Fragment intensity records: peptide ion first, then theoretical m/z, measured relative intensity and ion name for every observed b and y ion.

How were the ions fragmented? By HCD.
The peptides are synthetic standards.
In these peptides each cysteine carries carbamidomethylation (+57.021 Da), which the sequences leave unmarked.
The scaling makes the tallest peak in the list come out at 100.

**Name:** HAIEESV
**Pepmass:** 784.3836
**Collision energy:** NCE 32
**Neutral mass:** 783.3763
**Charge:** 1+
| Mass | int | ion |
| :-: | :-: | :-: |
| 118.086 | 1 | y(1) |
| 205.118 | 4 | y(2) |
| 209.103 | 100 | b(2) |
| 322.187 | 40 | b(3) |
| 334.161 | 3 | y(3) |
| 451.230 | 33 | b(4) |
| 463.203 | 1 | y(4) |
| 576.288 | 4 | y(5) |
| 580.273 | 27 | b(5) |
| 667.305 | 13 | b(6) |

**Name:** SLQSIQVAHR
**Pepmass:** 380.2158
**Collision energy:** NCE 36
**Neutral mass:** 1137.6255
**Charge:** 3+
| Mass | int | ion |
| :-: | :-: | :-: |
| 156.593 | 8 | y(2)(2+) |
| 175.119 | 100 | y(1) |
| 192.111 | 5 | y(3)(2+) |
| 201.123 | 26 | b(2) |
| 241.645 | 2 | y(4)(2+) |
| 312.178 | 31 | y(2) |
| 329.182 | 21 | b(3) |
| 383.215 | 92 | y(3) |
| 416.214 | 2 | b(4) |
| 482.283 | 78 | y(4) |
| 610.342 | 70 | y(5) |
| 723.426 | 23 | y(6) |
| 810.458 | 16 | y(7) |

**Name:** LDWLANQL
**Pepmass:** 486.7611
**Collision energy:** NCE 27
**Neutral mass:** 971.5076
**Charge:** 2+
| Mass | int | ion |
| :-: | :-: | :-: |
| 132.102 | 98 | y(1) |
| 229.118 | 32 | b(2) |
| 260.160 | 13 | y(2) |
| 713.362 | 100 | b(6) |
| 744.404 | 12 | y(6) |
| 841.420 | 71 | b(7) |
| 859.431 | 23 | y(7) |

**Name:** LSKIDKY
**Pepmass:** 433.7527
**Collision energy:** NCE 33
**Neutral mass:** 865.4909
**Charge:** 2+
| Mass | int | ion |
| :-: | :-: | :-: |
| 182.081 | 90 | y(1) |
| 201.123 | 28 | b(2) |
| 310.176 | 62 | y(2) |
| 329.218 | 38 | b(3) |
| 333.695 | 28 | y(5)(2+) |
| 343.216 | 3 | b(6)(2+) |
| 377.211 | 50 | y(6)(2+) |
| 425.203 | 59 | y(3) |
| 442.302 | 20 | b(4) |
| 538.287 | 61 | y(4) |
| 557.329 | 18 | b(5) |
| 666.382 | 50 | y(5) |
| 685.424 | 7 | b(6) |
| 753.414 | 100 | y(6) |

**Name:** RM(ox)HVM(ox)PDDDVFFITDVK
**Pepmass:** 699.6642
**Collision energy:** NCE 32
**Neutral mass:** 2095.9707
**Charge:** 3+
| Mass | int | ion |
| :-: | :-: | :-: |
| 147.113 | 29 | y(1) |
| 221.105 | 3 | b(3)(2+) |
| 246.181 | 52 | y(2) |
| 270.639 | 48 | b(4)(2+) |
| 304.144 | 3 | b(2) |
| 344.157 | 98 | b(5)(2+) |
| 361.208 | 15 | y(3) |
| 441.203 | 62 | b(3) |
| 450.197 | 17 | b(7)(2+) |
| 462.256 | 34 | y(4) |
| 507.710 | 16 | b(8)(2+) |
| 540.271 | 46 | b(4) |
| 565.224 | 100 | b(9)(2+) |
| 575.340 | 41 | y(5) |
| 614.758 | 44 | b(10)(2+) |
| 657.317 | 6 | y(11)(2+) |
| 687.307 | 61 | b(5) |
| 688.292 | 34 | b(11)(2+) |
| 705.843 | 21 | y(12)(2+) |
| 722.408 | 64 | y(6) |
| 761.826 | 11 | b(12)(2+) |
| 869.477 | 70 | y(7) |
| 968.545 | 16 | y(8) |
| 1083.572 | 13 | y(9) |
| 1129.440 | 12 | b(9) |
| 1198.599 | 15 | y(10) |
| 1313.626 | 5 | y(11) |
| 1410.679 | 15 | y(12) |

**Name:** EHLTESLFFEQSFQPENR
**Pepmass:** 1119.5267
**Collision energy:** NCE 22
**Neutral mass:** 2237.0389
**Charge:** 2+
| Mass | int | ion |
| :-: | :-: | :-: |
| 175.119 | 4 | y(1) |
| 267.109 | 5 | b(2) |
| 289.162 | 6 | y(2) |
| 380.193 | 5 | b(3) |
| 515.257 | 61 | y(4) |
| 610.283 | 6 | b(5) |
| 643.316 | 100 | y(5) |
| 810.399 | 7 | b(7) |
| 877.416 | 12 | y(7) |
| 957.468 | 11 | b(8) |
| 1005.475 | 8 | y(8) |
| 1104.536 | 6 | b(9) |
| 1134.517 | 16 | y(9) |
| 1233.579 | 7 | b(10) |
| 1281.586 | 7 | y(10) |
| 1428.654 | 14 | y(11) |
| 1628.770 | 5 | y(13) |
| 1723.796 | 26 | b(14) |

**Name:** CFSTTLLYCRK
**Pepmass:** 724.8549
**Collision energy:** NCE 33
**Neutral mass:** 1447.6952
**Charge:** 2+
| Mass | int | ion |
| :-: | :-: | :-: |
| 147.113 | 24 | y(1) |
| 303.214 | 7 | y(2) |
| 308.106 | 58 | b(2) |
| 395.138 | 39 | b(3) |
| 463.245 | 20 | y(3) |
| 571.305 | 13 | y(9)(2+) |
| 626.308 | 64 | y(4) |
| 644.840 | 7 | y(10)(2+) |
| 739.392 | 57 | y(5) |
| 823.402 | 9 | b(7) |
| 852.476 | 45 | y(6) |
| 953.524 | 48 | y(7) |
| 1054.571 | 37 | y(8) |
| 1141.603 | 100 | y(9) |
| 1288.672 | 10 | y(10) |

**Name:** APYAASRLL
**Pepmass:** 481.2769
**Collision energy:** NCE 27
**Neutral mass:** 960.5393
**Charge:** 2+
| Mass | int | ion |
| :-: | :-: | :-: |
| 132.102 | 3 | y(1) |
| 169.097 | 26 | b(2) |
| 332.160 | 17 | b(3) |
| 359.188 | 3 | b(7)(2+) |
| 397.232 | 7 | y(7)(2+) |
| 401.287 | 2 | y(3) |
| 403.198 | 12 | b(4) |
| 415.730 | 4 | b(8)(2+) |
| 445.758 | 100 | y(8)(2+) |
| 474.235 | 3 | b(5) |
| 488.319 | 14 | y(4) |
| 559.356 | 42 | y(5) |
| 630.393 | 61 | y(6) |
| 717.368 | 2 | b(7) |
| 793.457 | 60 | y(7) |
| 830.452 | 2 | b(8) |
| 890.509 | 4 | y(8) |